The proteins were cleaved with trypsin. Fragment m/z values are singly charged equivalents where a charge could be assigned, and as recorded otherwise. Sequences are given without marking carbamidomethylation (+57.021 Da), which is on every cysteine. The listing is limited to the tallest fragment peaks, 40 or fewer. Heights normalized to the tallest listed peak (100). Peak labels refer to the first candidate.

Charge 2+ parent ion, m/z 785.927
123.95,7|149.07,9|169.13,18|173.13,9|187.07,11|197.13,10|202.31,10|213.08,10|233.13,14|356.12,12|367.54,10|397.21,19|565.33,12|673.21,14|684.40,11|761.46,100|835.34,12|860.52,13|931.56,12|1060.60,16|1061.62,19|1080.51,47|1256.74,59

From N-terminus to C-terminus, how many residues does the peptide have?
15 residues.

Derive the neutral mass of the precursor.
1569.839 Da, the result of (m/z minus 1.00728) times 2.

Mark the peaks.
565.33	y5
761.46	y7 +PV
860.52	y8 +V
931.56	y9 +A
1060.60	y10 +E
1256.74	y12 +PV
187.07	b2 +GE
169.13	internal-PV-CO
197.13	internal-PV
397.21	internal-PVEA

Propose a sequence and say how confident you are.
GEQPVEAVPVAIFSK, probability 99%

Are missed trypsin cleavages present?
No missed cleavages.